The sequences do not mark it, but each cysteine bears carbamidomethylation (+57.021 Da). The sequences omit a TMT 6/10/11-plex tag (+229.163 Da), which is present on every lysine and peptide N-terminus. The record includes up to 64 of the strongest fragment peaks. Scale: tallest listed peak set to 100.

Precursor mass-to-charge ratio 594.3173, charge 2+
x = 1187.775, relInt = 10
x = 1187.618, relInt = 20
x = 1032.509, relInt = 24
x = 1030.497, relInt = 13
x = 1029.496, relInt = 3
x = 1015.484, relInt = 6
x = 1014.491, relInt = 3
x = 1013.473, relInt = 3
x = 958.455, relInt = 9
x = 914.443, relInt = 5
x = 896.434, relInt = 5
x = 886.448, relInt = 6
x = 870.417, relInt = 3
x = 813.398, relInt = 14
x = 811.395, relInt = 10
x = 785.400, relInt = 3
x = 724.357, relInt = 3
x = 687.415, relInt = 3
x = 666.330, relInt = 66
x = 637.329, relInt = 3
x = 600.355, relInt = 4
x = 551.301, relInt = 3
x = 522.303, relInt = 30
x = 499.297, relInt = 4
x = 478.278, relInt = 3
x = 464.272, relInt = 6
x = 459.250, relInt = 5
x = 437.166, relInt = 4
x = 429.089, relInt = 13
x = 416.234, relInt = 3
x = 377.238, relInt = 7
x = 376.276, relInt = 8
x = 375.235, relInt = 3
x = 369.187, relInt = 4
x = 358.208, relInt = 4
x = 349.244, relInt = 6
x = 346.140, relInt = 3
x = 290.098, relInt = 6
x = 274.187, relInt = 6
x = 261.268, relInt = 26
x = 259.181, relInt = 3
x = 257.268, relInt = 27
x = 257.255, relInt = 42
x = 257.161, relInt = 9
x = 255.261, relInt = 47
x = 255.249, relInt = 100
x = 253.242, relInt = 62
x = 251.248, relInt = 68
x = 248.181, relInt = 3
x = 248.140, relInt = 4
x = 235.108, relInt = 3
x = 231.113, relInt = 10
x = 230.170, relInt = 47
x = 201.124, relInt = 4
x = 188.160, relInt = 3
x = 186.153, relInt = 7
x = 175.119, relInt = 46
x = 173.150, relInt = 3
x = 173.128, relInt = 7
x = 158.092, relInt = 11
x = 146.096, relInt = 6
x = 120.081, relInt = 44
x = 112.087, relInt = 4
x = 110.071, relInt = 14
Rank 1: FSSDFTVR
P(correct): 99%
Competing matches: -
Elemental formula: C51[13C]4H83N12[15N]O16
Calculated monoisotopic mass: 1186.6185 Da
Mass error: +1.3 ppm
Source protein: Arsenite methyltransferase (A0A3Q2CRM9)
Location: 315-322
Species: Cyprinodon variegatus
Measured neutral mass: 1186.620 Da
Peak assignments: b4 (666.33); cleaved tag (230.17); y1 (175.12); immonium F (120.08); y4 (522.30); prec (1187.62); b5 (813.40); y1-NH3 (158.09); y7 (811.40); y2-NH3 (257.16); b1 (377.24); SSD internal (290.10); a1 (349.24); a6 (886.45); b2 (464.27); y2 (274.19); b6 (914.44); b6-H2O (896.43); y3-NH3 (358.21); immonium R-NH3 (112.09); SSDF internal (437.17); y5 (637.33); y3 (375.24); y6 (724.36); b3 (551.30); a5 (785.40)

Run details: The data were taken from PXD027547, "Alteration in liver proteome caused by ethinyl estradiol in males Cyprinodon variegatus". The sample was taken from Cyprinodon variegatus. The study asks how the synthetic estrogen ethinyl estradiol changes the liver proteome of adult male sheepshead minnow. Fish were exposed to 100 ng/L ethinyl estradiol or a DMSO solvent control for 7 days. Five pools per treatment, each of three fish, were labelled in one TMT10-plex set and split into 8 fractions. The sample: run type: fraction series; material: liver; sex: male; TMT mix: 5 ethinyl estradiol 100 ng/L pools and 5 solvent control (DMSO) pools; time: 7 days exposure. Protease used: trypsin. Instrument = LTQ Orbitrap Elite.